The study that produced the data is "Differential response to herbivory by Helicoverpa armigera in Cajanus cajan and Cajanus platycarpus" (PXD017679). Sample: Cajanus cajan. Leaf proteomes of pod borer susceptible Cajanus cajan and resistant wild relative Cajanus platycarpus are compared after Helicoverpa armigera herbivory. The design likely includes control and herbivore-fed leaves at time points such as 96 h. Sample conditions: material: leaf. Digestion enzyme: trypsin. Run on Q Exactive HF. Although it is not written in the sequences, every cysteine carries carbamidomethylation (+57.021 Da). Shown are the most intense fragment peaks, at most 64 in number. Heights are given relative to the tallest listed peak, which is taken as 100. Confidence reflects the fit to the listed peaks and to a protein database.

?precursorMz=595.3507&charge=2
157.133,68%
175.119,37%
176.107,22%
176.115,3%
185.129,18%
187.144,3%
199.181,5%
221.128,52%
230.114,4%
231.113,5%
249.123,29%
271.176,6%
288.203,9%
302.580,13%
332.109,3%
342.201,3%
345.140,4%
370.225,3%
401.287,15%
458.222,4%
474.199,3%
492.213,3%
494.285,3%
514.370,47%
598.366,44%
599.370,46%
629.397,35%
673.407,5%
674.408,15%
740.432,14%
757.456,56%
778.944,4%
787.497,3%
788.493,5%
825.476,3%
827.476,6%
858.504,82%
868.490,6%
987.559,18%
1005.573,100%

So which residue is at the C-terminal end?
It is arginine (R).

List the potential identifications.
#1 AIFTQDLIIR (99%)

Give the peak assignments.
m/z 175.12: y1
m/z 288.20: y2
m/z 401.29: y3
m/z 514.37: y4
m/z 629.40: y5
m/z 757.46: y6
m/z 858.50: y7
m/z 1005.57: y8
m/z 185.13: b2
m/z 271.18: y2-NH3
m/z 740.43: y6-NH3
m/z 370.23: y6-H2O++
m/z 987.56: y8-H2O
m/z 494.29: y8-H2O++
m/z 157.13: a2
m/z 221.13: internal-FT-CO
m/z 230.11: internal-TQ
m/z 231.11: internal-FT-H2O
m/z 249.12: internal-FT
m/z 342.20: internal-DLI
m/z 345.14: internal-TQD
m/z 458.22: internal-TQDL

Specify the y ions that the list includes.
y1, y2, y3, y4, y5, y6, y7 and y8.

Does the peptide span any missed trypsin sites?
Missed sites: 0.

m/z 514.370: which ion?
The signal at m/z 514.370 is annotated y4: the last 4 residues (LIIR), charge 1+.

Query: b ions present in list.
b2.